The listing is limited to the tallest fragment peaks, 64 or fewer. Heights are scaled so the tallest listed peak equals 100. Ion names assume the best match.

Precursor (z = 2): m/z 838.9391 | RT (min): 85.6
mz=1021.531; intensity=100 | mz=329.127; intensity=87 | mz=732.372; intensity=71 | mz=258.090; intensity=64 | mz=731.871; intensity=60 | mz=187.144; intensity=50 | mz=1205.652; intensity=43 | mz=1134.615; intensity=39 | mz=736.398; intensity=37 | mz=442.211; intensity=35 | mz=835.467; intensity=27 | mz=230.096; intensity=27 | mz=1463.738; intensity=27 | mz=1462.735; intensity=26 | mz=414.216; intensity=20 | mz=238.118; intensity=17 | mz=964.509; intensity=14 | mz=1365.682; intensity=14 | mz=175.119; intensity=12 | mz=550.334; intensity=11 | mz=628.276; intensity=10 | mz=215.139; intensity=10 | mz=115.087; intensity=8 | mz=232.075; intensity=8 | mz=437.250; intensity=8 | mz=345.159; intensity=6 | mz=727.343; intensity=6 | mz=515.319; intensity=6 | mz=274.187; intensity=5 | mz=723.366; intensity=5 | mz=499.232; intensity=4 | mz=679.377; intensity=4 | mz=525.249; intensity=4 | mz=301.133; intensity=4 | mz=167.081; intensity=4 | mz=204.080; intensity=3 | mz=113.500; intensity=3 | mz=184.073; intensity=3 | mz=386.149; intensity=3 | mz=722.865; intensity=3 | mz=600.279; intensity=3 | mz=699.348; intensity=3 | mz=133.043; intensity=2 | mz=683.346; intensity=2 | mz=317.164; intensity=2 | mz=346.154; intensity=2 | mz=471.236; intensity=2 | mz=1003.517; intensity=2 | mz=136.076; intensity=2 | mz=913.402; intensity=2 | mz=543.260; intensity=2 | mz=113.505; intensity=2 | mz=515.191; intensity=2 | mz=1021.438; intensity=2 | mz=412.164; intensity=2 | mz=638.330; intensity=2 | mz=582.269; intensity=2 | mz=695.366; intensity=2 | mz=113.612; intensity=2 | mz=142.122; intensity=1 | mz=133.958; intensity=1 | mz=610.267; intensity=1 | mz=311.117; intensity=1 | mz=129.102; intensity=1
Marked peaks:
- y1 +R, 175.119
- y2 +V, 274.187
- y3 +Y, 437.250
- y4 +L, 550.334
- y5 +E, 679.377
- y6 +G, 736.398
- y7 +V, 835.467
- y8 +E, 964.509
- y9 +G, 1021.531
- y10 +I, 1134.615
- y11 +A, 1205.652
- y12 +C[+57.0215], 1365.682
- y12^2, 683.346
- y13 +P, 1462.735
- y13^2, 731.871
- b2 +TI, 215.139
- b5 +PC[+57.0215]A, 543.260
- y9-18, 1003.517
- y13-18^2, 722.865
- b5-18, 525.249
- b6-18, 638.330
- a2, 187.144
- internal C[+57.0215]A-28, 204.080
- internal PC[+57.0215]-28, 230.096
- internal C[+57.0215]A, 232.075
- internal PC[+57.0215], 258.090
- internal PC[+57.0215]A, 329.127
- internal C[+57.0215]AI, 345.159
- internal IPC[+57.0215]A, 442.211
- internal PC[+57.0215]AIG, 499.232
- internal PC[+57.0215]AIGE, 628.276
- imm. C(cam), 133.043
- imm. Y, 136.076
- y13-18^2 13C, 723.366
- y13^2 13C, 732.372
- y13 13C, 1463.738
Peptide: TIPC[+57.0215]AIGEVGELYVR (0.99)
Formula: C74H121N19O23S
Calculated monoisotopic mass: 1675.8603 Da
Intensity explained: 89%
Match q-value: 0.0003
Order taken from the database: T1-I2

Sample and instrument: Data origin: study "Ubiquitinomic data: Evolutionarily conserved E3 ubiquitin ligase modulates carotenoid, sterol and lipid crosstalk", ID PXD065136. Species: Phaffia rhodozyma. Recorded for this sample: strain: CBS 6938; material: cells; time: 12 h culture; extract: K-ε-GG ubiquitin remnant peptide enrichment. Digested with trypsin. MS instrument: Q Exactive HF-X | fragmentation: HCD.